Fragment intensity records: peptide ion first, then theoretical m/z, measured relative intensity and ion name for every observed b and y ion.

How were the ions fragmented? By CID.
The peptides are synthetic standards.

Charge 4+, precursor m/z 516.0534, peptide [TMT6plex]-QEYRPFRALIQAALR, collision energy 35
175.119(3) [y1] 358.229(4) [b1] 359.240(5) [y3] 402.891(2) [b7 3+] 403.722(5) [b4 2+] 430.277(7) [y4] 471.293(1) [y12 3+] 487.271(35) [b2]
501.959(3) [b10 3+] 506.325(1) [y9 2+] 525.782(100) [b6 2+] 544.646(2) [b11 3+] 558.336(7) [y5] 568.662(6) [y14 3+] 592.004(14) [b13 3+] 603.833(1) [b7 2+]
628.385(26) [y11 2+] 629.698(13) [b14 3+] 650.335(1) [b3] 671.420(9) [y6] 695.893(1) [b9 2+] 855.541(1) [y8] 887.502(3) [b13 2+]

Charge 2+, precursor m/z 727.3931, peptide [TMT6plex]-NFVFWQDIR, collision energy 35
288.203(63) [y2] 344.213(5) [b1] 491.282(11) [b2] 531.289(2) [y4] 590.350(17) [b3] 717.368(4) [y5] 737.418(12) [b4] 864.436(10) [y6]
923.498(8) [b5] 963.505(7) [y7] 1051.556(6) [b6] 1110.573(6) [y8] 1166.583(100) [b7] 1279.667(5) [b8]

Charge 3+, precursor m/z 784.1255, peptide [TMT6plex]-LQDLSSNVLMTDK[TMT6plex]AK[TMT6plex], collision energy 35
343.254(9) [b1] 376.276(19) [y1] 402.789(78) [y3 2+] 447.313(16) [y2] 460.302(2) [y4 2+] 471.313(10) [b2] 510.826(9) [y5 2+] 576.347(14) [y6 2+]
586.340(68) [b3] 632.889(16) [y7 2+] 682.423(5) [y8 2+] 699.424(15) [b4] 739.444(6) [y9 2+] 786.456(2) [b5] 804.571(17) [y3] 826.476(17) [y11 2+]
873.488(10) [b6] 883.018(100) [y12 2+] 919.598(10) [y4] 940.532(15) [y13 2+] 952.532(21) [b13 2+] 987.531(31) [b7] 1004.561(27) [y14 2+] 1020.645(22) [y5]
1086.599(14) [b8] 1151.686(15) [y6] 1199.683(9) [b9] 1264.770(7) [y7] 1330.724(4) [b10] 1363.838(1) [y8] 1546.798(17) [b12]

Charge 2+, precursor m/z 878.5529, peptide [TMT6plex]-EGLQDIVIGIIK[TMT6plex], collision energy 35
359.213(7) [b1] 376.276(21) [y1] 416.234(5) [b2] 489.360(20) [y2] 529.318(10) [b3] 602.444(7) [y3] 657.377(11) [b4] 659.465(43) [y4]
772.404(100) [b5] 871.618(12) [y6] 885.488(17) [b6] 984.556(5) [b7] 984.702(74) [y7] 1097.640(30) [b8] 1099.729(12) [y8] 1154.662(13) [b9]
1227.787(10) [y9] 1267.746(17) [b10] 1340.871(2) [y10] 1380.830(13) [b11] 1397.893(10) [y11]

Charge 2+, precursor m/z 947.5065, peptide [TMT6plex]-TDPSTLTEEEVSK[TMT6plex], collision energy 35
331.218(5) [b1] 376.276(7) [y1] 446.245(79) [b2] 463.308(10) [y2] 562.376(7) [y3] 630.330(2) [b4] 691.419(8) [y4] 731.377(3) [b5]
820.461(9) [y5] 844.461(5) [b6] 1050.552(11) [y7] 1074.552(6) [b8] 1163.636(5) [y8] 1203.594(6) [b9] 1264.683(3) [y9] 1332.637(8) [b10]
1351.715(2) [y10] 1431.705(10) [b11] 1448.768(100) [y11] 1518.737(3) [b12] 1563.795(4) [y12]

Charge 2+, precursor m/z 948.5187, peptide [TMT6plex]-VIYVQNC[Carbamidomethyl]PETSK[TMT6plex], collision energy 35
329.239(38) [b1] 376.276(14) [y1] 442.323(59) [b2] 463.308(15) [y2] 564.355(31) [y3] 605.386(86) [b3] 693.398(3) [y4] 704.454(63) [b4]
727.861(1) [y10 2+] 784.403(1) [y11 2+] 790.451(100) [y5] 832.513(41) [b5] 950.481(3) [y6] 1064.524(51) [y7] 1106.587(36) [b7] 1192.583(53) [y8]
1203.639(4) [b8] 1291.651(44) [y9] 1332.682(13) [b9] 1433.730(6) [b10] 1454.715(45) [y10] 1520.762(5) [b11] 1567.799(30) [y11]

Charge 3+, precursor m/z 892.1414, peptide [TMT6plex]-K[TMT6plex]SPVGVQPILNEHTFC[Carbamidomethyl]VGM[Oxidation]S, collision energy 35
294.218(2) [b1 2+] 310.107(1) [y3] 409.175(2) [y4] 435.794(6) [b4 2+] 464.305(14) [b5 2+] 513.839(15) [b6 2+] 569.206(6) [y5] 577.869(56) [b7 2+]
587.428(5) [b1] 599.237(2) [y10 2+] 626.395(5) [b8 2+] 655.779(3) [y11 2+] 674.460(5) [b2] 682.937(19) [b9 2+] 712.321(3) [y12 2+] 716.274(21) [y6]
739.479(13) [b10 2+] 760.847(6) [y13 2+] 771.513(6) [b3] 796.500(20) [b11 2+] 817.322(9) [y7] 824.877(19) [y14 2+] 861.022(35) [b12 2+] 870.581(100) [b4]
874.411(22) [y15 2+] 927.603(4) [b5] 929.551(20) [b13 2+] 952.456(2) [y17 2+] 954.381(6) [y8] 980.075(14) [b14 2+] 1000.982(4) [y18 2+] 1026.671(13) [b6]
1044.498(7) [y19 2+] 1053.609(14) [b15 2+] 1083.423(15) [y9] 1133.625(6) [b16 2+] 1154.730(15) [b7] 1183.159(23) [b17 2+] 1197.466(7) [y10] 1211.669(12) [b18 2+]
1251.782(2) [b8] 1310.550(4) [y11] 1364.867(1) [b9] 1423.634(1) [y12] 1520.687(12) [y13]

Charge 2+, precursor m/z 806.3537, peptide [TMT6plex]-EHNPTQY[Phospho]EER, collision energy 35
304.162(49) [y2] 359.213(47) [b1] 402.650(3) [y5 2+] 404.711(1) [b5 2+] 433.204(10) [y3] 453.174(7) [y6 2+] 468.740(11) [b6 2+] 496.272(30) [b2]
558.721(3) [y8 2+] 590.255(5) [b7 2+] 610.315(100) [b3] 627.251(12) [y9 2+] 654.777(7) [b8 2+] 676.234(17) [y4] 707.367(14) [b4] 719.298(15) [b9 2+]
905.340(7) [y6] 936.474(15) [b6] 1002.393(77) [y7] 1116.436(32) [y8] 1179.503(10) [b7] 1253.495(39) [y9] 1308.546(32) [b8] 1437.589(26) [b9]

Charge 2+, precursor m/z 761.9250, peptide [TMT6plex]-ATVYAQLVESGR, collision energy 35
232.140(2) [y2] 301.207(36) [b1] 319.172(48) [y3] 402.255(44) [b2] 430.235(6) [y8 2+] 448.215(15) [y4] 501.323(57) [b3] 547.283(19) [y5]
660.367(17) [y6] 664.387(54) [b4] 735.424(33) [b5] 788.426(19) [y7] 859.463(47) [y8] 863.482(62) [b6] 976.567(54) [b7] 1022.527(100) [y9]
1075.635(41) [b8] 1121.595(41) [y10] 1204.677(55) [b9] 1222.643(74) [y11] 1291.710(4) [b10] 1348.731(8) [b11]